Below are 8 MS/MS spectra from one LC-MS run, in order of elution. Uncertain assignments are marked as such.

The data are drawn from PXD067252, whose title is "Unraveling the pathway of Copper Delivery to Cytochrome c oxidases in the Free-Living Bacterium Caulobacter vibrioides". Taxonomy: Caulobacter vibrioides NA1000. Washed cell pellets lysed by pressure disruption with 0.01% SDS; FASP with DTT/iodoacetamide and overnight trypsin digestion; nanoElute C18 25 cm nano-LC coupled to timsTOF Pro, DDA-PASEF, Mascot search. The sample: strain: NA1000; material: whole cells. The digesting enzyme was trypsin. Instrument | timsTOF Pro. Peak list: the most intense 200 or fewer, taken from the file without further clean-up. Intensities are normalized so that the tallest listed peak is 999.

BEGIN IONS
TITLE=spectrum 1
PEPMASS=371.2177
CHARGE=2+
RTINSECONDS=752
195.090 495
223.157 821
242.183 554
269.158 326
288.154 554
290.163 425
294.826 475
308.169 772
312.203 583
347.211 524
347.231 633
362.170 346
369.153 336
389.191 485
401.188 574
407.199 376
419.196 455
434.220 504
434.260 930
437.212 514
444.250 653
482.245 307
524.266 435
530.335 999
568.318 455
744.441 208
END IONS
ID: GHISSLK
Chance of being right: 95%
Error: +3.7 ppm; Share of listed intensity explained: 28%; Cleavages seen: 3 of 6; Protein match: beta-N-acetylhexosaminidase (CCNA_00456, A0A0H3C3S4); Order not fixed by the main ion series: G1-H2, S5-K7
Labelled peaks: 347.23 y3, 434.26 y4, 195.09 b2, 308.17 b3, 290.16 b3-18, 288.15 int ISS

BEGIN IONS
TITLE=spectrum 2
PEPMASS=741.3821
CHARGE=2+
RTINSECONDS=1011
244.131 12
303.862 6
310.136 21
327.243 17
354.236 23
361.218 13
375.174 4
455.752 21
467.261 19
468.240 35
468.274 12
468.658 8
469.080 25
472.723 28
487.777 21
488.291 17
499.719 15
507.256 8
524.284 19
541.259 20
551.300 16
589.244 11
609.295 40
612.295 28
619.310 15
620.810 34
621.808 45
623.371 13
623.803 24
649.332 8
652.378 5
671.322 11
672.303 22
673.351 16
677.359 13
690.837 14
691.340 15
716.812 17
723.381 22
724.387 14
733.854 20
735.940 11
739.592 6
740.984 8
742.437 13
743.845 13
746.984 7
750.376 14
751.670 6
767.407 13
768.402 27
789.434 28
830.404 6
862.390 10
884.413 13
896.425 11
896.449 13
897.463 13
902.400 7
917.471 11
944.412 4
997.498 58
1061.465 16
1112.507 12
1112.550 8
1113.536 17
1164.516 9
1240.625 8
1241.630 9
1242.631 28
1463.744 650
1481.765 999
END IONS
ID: QLKDTEDKYSVR
Chance of being right: 90%
Error: -1.7 ppm; Share of listed intensity explained: 47%; Cleavages seen: 9 of 11; Protein match: Type I secretion outer membrane protein RsaFa (rsaFa, A0A0H3C731); Order not fixed by the main ion series: S10-R12
Labelled peaks: 361.22 y3, 524.28 y4, 652.38 y5, 767.41 y6, 896.45 y7, 997.50 y8, 1112.51 y9, 1240.63 y10, 620.81 y10(2+), 677.36 y11(2+), 830.40 b7, 507.26 y4-17, 750.38 y6-17, 612.30 y10-17(2+), 467.26 b4-18, 468.24 b4-17, 1481.77 p, 1241.63 y10 isotope

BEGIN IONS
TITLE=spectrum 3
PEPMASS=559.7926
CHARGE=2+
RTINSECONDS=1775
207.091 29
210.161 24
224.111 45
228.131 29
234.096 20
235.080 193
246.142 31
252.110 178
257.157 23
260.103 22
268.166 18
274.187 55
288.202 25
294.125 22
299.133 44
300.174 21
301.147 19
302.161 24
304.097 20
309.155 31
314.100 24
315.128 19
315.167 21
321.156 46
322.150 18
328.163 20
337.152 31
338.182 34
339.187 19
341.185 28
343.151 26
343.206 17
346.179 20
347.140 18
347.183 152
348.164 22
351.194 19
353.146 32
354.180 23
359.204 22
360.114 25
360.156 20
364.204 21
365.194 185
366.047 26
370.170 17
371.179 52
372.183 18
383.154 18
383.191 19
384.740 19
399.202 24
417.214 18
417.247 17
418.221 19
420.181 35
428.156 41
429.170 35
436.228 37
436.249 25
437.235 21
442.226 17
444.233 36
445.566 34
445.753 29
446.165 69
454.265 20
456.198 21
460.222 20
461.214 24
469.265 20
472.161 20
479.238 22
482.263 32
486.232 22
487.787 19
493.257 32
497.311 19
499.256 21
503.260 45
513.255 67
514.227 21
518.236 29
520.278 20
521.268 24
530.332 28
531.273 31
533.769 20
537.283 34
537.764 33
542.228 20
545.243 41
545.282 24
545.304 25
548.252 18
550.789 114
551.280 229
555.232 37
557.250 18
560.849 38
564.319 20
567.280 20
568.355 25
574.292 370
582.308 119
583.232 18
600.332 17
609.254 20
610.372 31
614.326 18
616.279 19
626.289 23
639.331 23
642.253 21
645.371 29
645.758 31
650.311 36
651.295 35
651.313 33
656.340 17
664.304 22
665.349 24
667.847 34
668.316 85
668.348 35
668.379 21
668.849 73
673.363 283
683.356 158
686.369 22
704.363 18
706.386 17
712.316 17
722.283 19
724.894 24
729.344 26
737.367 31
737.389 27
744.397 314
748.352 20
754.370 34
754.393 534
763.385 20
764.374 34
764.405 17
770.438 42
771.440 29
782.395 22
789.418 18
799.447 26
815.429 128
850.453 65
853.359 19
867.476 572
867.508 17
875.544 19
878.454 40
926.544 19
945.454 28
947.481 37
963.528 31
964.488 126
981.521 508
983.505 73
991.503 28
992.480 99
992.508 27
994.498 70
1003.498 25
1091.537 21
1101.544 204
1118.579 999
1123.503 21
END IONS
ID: HNLATMLYR
Chance of being right: 99%
Error: +0.4 ppm; Share of listed intensity explained: 49%; Cleavages seen: 7 of 8; Protein match: Tetratricopeptide repeat family protein (CCNA_03228, A0A0H3CBU7); Order not fixed by the main ion series: Y8-R9
Labelled peaks: 338.18 y2, 582.31 y4, 683.36 y5, 754.39 y6, 867.48 y7, 981.52 y8, 252.11 b2, 365.19 b3, 436.23 b4, 537.28 b5, 668.32 b6, 321.16 y2-17, 665.35 y5-18, 737.37 y6-17, 850.45 y7-17, 964.49 y8-17, 482.26 y8-18(2+), 234.10 b2-18, 235.08 b2-17, 347.18 b3-18, 348.16 b3-17, 418.22 b4-18, 650.31 b6-18, 651.30 b6-17, 764.37 b7-17, 224.11 a2, 550.79 p-18(2+), 551.28 p-17(2+), 1118.58 p, 346.18 int TML, 417.21 int LATM, 437.24 b4 isotope

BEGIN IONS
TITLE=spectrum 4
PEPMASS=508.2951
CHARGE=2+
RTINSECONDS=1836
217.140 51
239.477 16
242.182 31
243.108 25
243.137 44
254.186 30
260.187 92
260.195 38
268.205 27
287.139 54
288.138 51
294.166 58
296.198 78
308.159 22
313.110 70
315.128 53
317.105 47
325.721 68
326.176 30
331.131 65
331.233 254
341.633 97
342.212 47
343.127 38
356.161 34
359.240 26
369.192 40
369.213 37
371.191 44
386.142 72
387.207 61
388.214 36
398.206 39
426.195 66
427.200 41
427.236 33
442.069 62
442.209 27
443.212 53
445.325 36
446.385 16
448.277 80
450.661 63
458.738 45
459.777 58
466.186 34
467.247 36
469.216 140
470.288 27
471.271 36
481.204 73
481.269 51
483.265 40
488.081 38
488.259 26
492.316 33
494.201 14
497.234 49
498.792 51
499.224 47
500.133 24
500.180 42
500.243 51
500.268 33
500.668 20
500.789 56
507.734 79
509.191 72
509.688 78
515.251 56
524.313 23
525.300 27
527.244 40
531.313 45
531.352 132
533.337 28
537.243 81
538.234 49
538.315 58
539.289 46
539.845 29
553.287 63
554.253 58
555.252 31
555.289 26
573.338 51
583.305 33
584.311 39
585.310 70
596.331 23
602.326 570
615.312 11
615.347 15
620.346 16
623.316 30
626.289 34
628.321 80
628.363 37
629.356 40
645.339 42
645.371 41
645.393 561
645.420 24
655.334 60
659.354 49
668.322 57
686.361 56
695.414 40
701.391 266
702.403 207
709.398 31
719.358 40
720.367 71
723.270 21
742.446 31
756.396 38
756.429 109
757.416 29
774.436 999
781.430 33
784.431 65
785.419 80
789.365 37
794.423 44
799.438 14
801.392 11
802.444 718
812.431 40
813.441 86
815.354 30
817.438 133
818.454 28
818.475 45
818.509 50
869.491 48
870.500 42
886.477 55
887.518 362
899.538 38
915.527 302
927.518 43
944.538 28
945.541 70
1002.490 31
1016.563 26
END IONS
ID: AGLENSIALK
Chance of being right: 50%
Not ruled out: AGIENSIALK, probability 50%
Labelled peaks, assuming the first: 260.20 y2, 331.23 y3, 531.35 y5, 645.39 y6, 774.44 y7, 887.52 y8, 944.54 y9, 371.19 b4, 756.40 b8, 628.36 y6-17, 756.43 y7-18, 757.42 y7-17, 927.52 y9-17, 554.25 b6-18, 668.32 b7-17, 555.25 b6-18 isotope

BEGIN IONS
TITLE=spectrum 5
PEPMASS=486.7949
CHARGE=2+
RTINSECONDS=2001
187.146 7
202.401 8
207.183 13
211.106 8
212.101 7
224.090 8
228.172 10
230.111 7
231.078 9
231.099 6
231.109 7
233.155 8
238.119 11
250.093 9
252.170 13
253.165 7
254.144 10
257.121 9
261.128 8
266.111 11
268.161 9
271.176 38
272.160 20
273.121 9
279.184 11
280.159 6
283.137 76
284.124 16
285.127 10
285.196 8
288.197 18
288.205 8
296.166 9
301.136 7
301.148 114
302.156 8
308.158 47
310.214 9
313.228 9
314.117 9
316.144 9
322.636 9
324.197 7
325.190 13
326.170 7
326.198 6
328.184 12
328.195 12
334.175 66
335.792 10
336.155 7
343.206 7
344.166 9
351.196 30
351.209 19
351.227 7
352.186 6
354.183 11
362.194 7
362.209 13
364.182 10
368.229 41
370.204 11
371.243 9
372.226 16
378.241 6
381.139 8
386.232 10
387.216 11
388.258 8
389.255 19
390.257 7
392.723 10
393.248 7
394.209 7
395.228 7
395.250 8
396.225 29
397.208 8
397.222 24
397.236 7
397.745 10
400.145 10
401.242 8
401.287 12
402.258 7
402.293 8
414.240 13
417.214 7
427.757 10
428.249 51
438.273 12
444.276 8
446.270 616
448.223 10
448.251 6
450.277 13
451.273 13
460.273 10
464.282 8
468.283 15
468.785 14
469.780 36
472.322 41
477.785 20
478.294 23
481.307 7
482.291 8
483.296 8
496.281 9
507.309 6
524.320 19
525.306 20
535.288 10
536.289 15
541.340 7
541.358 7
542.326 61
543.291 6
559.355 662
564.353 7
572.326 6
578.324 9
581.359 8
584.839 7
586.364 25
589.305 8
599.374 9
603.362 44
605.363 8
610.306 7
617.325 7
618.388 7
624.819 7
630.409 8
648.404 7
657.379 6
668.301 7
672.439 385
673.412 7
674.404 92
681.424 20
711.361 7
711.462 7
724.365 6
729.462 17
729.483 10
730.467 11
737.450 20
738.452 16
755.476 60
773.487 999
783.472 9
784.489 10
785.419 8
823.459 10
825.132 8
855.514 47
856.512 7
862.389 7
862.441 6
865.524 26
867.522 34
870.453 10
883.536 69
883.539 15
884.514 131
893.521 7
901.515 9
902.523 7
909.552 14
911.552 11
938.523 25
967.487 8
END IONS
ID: AQTLLGTIR
Chance of being right: 99%
Error: -1.2 ppm; Share of listed intensity explained: 65%; Cleavages seen: 7 of 8; Protein match: Tetratricopeptide repeat family protein (CCNA_01479, A0A0H3C7F9); Order not fixed by the main ion series: I8-R9
Labelled peaks: 288.21 y2, 389.26 y3, 446.27 y4, 559.36 y5, 672.44 y6, 773.49 y7, 451.27 y8(2+), 301.15 b3, 414.24 b4, 271.18 y2-17, 371.24 y3-18, 372.23 y3-17, 541.34 y5-18, 542.33 y5-17, 755.48 y7-18, 378.24 y7-18(2+), 883.54 y8-18, 884.51 y8-17, 283.14 b3-18, 284.12 b3-17, 396.23 b4-18, 397.21 b4-17, 477.79 p-18(2+), 212.10 int QT-18, 230.11 int QT, 272.16 int LGT, 390.26 y3 isotope
Further peaks fit a co-eluting peptide: DGQAMALLR (2+), giving 401.29 y3, 472.32 y4, 603.36 y5, 674.40 y6

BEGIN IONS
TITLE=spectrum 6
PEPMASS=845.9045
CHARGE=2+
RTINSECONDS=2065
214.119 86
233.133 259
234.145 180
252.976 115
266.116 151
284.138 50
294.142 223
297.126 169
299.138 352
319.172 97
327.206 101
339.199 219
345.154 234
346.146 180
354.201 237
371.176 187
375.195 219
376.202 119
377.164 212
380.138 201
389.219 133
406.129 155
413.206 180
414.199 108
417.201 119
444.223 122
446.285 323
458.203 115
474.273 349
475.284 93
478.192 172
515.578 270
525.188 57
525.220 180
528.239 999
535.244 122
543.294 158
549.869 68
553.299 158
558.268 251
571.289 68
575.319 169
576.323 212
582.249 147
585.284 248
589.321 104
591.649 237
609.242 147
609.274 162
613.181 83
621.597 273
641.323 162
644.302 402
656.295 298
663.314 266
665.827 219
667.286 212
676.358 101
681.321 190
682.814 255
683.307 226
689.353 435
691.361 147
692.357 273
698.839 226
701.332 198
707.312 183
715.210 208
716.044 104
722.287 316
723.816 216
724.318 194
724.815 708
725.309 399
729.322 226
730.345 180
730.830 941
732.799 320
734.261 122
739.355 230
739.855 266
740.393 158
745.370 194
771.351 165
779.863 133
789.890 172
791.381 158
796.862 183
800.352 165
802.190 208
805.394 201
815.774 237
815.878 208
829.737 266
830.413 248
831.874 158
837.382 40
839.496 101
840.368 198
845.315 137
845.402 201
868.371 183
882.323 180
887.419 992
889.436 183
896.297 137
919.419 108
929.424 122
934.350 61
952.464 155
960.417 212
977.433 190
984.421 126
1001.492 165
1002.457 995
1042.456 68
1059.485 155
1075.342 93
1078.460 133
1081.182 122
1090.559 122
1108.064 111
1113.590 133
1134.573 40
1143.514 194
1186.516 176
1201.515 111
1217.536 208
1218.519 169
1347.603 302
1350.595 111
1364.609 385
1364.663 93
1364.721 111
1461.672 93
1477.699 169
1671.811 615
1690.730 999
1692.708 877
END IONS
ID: NVIFNTDPENDLSGR
Chance of being right: 90%
Error: -0.8 ppm; Share of listed intensity explained: 24%; Cleavages seen: 6 of 14; Order not fixed by the main ion series: N1-V2, N5-T6, P8-L12, S13-R15
Labelled peaks: 319.17 y3, 887.42 y8, 444.22 y8(2+), 1002.46 y9, 1217.54 y11, 609.27 y11(2+), 1364.61 y12, 682.81 y12(2+), 1477.70 y13, 739.36 y13(2+), 214.12 b2, 327.21 b3, 474.27 b4, 689.35 b6, 644.30 y6-17, 984.42 y9-18, 1347.60 y12-17, 730.35 y13-18(2+), 730.83 y13-17(2+), 779.86 y14-18(2+), 571.29 b5-17, 837.38 p-17(2+), 478.19 int FNTD, 656.30 int PENDLS, 739.86 y13(2+) isotope

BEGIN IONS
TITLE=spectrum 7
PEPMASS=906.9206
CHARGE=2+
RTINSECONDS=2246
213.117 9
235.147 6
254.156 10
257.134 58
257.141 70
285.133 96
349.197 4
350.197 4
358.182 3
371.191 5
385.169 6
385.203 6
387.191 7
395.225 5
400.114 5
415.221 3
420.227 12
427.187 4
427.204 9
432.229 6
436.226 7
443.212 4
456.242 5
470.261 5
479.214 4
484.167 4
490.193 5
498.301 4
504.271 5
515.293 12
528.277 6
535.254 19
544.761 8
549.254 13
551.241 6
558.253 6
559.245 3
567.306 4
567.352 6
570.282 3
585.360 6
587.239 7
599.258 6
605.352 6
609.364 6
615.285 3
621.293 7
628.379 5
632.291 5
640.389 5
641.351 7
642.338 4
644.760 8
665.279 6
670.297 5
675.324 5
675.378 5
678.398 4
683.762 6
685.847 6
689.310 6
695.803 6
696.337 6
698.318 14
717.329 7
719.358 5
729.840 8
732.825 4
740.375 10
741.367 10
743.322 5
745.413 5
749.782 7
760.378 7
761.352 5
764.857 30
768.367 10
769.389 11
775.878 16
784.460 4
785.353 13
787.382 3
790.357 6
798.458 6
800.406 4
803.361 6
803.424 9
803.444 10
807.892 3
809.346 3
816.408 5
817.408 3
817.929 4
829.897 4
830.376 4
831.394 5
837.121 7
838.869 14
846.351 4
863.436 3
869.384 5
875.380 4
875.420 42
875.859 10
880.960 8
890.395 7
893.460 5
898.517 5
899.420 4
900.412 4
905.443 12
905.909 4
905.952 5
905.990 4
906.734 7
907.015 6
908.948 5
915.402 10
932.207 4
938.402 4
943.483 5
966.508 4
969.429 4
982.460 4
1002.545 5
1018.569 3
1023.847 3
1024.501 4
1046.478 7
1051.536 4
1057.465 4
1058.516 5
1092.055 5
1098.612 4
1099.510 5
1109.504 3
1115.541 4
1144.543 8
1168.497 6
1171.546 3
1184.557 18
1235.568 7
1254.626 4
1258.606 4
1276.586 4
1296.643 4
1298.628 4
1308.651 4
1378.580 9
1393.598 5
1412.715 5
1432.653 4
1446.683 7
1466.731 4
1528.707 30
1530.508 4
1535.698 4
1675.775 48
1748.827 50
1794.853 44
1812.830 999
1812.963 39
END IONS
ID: HFPTGEVM[Oxidation]SIYDAAMK
Chance of being right: 90%
Error: +2.4 ppm; Share of listed intensity explained: 58%; Cleavages seen: 9 of 15; Protein match: Aconitate hydratase (acnA, A0A0H3CE29); Order not fixed by the main ion series: P3-E6, S9-I10, A14-K16
Labelled peaks: 420.23 y4, 535.25 y5, 698.32 y6, 1144.54 y10, 1528.71 y14, 764.86 y14(2+), 1675.78 y15, 285.13 b2, 768.37 b7, 915.40 b8, 1393.60 b12, 732.83 b13(2+), 549.25 b10-18(2+), 257.14 a2, 740.38 a7, 1812.83 p, 385.17 int PTGE, 479.21 int SIYD

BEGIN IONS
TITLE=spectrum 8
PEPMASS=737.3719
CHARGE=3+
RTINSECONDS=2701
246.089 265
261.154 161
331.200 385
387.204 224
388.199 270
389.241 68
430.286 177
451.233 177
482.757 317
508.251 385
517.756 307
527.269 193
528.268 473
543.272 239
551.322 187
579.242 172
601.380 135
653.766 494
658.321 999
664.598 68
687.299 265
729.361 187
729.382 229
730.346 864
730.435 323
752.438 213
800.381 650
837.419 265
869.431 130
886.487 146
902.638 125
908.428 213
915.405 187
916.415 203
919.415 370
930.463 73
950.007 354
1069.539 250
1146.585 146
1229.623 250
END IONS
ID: MNAPIPASSLSILDAAGVDPDR
Chance of being right: 90%
Error: -5.0 ppm; Share of listed intensity explained: 30%; Cleavages seen: 9 of 21; Protein match: Zn-dependent protease TldD (CCNA_03522, A0A0H3CDI5); Order not fixed by the main ion series: M1-N2, A3-I5, P6-S9, L10-S11, G17-D19, P20-R22
Labelled peaks: 387.20 y3, 658.32 y6, 729.36 y7, 800.38 y8, 915.41 y9, 246.09 b2, 527.27 b5, 869.43 b9, 1069.54 b11, 916.42 y9 isotope